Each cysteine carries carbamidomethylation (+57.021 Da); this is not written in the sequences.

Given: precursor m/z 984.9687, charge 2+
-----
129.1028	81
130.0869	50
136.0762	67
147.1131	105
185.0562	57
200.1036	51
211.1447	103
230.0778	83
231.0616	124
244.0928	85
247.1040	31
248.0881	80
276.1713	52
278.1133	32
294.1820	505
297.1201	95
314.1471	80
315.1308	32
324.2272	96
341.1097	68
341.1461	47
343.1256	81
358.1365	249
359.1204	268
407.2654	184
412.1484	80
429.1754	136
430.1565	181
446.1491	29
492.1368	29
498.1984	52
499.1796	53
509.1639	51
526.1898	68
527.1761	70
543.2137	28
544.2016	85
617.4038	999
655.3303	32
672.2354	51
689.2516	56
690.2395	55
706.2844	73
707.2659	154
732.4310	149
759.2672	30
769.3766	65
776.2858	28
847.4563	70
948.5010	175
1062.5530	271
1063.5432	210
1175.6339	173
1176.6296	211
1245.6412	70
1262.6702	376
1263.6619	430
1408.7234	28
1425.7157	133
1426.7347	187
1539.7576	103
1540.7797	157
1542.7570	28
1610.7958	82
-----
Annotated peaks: y1 147.1131 | y2 294.1820 | y3 407.2654 | y5 617.4038 | y6 732.4310 | y7 847.4563 | y8 948.5010 | y9 1062.5530 | y10 1175.6339 | y11 1262.6702 | y12 1425.7157 | y13 1539.7576 | y14 1610.7958 | b2 231.0616 | b3 359.1204 | b4 430.1565 | b5 544.2016 | b6 707.2659 | y1-H2O 129.1028 | y1-NH3 130.0869 | y2-H2O 276.1713 | y11-NH3 1245.6412 | b3-H2O 341.1097 | b4-H2O 412.1484 | b5-H2O 526.1898 | b5-NH3 527.1761 | b6-H2O 689.2516 | b6-NH3 690.2395 | b7-H2O 776.2858 | QA internal 200.1036 | PL internal 211.1447 | DQ internal 244.0928 | NY internal 278.1133 | QAN internal 314.1471 | DQA internal 315.1308 | PLI internal 324.2272 | DQAN internal 429.1754 | NTDD internal 446.1491 | imm(Y) 136.0762 | y10 13C 1176.6296
Interpretation: N[+0.9840]DQANYSLNTDDPLIFK - very likely, 90% or NDQ[+0.9840]ANYSLNTDDPLIFK - long shot, 10%
Modifications: deamidation on N1 | Chemical formula: C86H129N21O32 | Precursor mass error: +5.9 ppm | Cleavages seen: 14 of 16 | Protein match: Adenosine deaminase (ADA, P00813) | Location: 285-301 | Taxon: Homo sapiens | Precursor neutral mass: 1967.923 Da | Residues whose order the peaks leave open: N1-D2, P13-L14

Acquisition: The sample under study is from Homo sapiens. The digestion used trypsin. Peptide fragmentation: HCD.